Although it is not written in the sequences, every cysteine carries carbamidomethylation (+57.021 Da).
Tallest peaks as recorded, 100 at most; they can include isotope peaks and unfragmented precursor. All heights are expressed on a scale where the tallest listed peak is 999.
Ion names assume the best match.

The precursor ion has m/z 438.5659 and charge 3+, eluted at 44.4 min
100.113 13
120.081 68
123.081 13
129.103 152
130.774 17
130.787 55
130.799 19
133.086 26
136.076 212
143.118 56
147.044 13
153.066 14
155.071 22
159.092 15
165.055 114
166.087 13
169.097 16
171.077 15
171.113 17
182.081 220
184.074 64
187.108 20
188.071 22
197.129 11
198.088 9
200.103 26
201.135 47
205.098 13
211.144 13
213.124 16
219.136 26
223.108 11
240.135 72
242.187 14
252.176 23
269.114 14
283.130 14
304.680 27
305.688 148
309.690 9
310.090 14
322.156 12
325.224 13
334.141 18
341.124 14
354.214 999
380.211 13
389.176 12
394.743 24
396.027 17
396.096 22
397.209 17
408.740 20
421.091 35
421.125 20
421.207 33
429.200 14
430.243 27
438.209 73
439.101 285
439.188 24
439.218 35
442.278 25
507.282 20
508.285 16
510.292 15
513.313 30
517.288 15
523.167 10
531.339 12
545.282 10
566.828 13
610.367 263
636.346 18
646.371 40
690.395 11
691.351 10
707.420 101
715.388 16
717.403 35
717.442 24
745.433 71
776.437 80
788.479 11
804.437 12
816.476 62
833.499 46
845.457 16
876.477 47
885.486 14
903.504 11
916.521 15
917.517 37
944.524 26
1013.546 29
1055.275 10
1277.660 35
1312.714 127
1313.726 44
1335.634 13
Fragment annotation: 182.08 is y1 +Y, 283.13 is y2 +T, 531.34 is b4, 646.37 is b5 +D, 745.43 is b6 +V, 816.48 is b7 +A, 408.74 is b7²⁺, 944.52 is b8 +Q, 1013.55 is b9-H2O, 507.28 is b9-H2O²⁺, 717.44 is a6, 788.48 is a7, 120.08 is Imm-F, 136.08 is Imm-Y
Peptide call: RKFVDVAQSTY [high]
PTMs: none; Chemical formula: C59H92N16O18; Monoisotopic mass: 1312.6776 Da; Bond coverage: 7 of 10; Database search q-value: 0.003; Observed mass: 1312.676 Da

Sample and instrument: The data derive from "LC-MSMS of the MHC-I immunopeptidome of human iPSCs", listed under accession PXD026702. Sample from Homo sapiens. Sample conditions: strain: Fibro-iPSC; material: cells; treatment: interferon gamma; dose: 40 ng/mL; time: 72 hours; extract: MHC class I immunoprecipitation (W6/32). Digestion enzyme: none used. Tandem mass spectra were obtained on Q Exactive HF.